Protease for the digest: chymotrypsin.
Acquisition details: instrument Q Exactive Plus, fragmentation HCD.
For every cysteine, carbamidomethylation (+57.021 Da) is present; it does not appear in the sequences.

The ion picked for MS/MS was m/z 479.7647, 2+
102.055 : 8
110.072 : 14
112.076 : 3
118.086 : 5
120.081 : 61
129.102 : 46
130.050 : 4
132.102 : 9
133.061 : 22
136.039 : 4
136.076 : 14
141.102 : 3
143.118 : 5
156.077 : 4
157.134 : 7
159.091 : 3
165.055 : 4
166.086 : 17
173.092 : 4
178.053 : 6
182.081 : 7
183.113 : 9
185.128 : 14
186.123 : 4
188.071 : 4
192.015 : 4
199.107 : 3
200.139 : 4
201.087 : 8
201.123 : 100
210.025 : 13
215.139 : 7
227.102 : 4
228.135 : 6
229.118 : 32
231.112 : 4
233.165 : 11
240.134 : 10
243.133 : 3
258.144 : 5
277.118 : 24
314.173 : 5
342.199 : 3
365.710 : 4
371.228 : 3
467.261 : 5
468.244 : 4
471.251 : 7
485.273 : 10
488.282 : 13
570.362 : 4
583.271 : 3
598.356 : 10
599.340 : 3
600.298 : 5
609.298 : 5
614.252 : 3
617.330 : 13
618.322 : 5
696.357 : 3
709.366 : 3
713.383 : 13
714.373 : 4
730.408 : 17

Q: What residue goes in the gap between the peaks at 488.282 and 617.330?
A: The difference is 129.048, which corresponds to glutamate (E), residue mass 129.043.

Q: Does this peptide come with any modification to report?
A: None.

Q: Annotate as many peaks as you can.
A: 102.055 Imm-E; 133.061 y1; 201.123 a2; 228.135 y2-H2O; 229.118 b2; 342.199 b3; 365.710 y6++; 371.228 internal-LEK; 485.273 internal-LEKN; 488.282 y4; 599.340 b5; 600.298 y5-NH3; 617.330 y5; 696.357 b6-NH3; 713.383 b6; 730.408 y6

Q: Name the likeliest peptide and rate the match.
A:
#1 DLLEKNIN	very strong, 99%

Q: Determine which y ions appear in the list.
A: y1, y4, y5 and y6.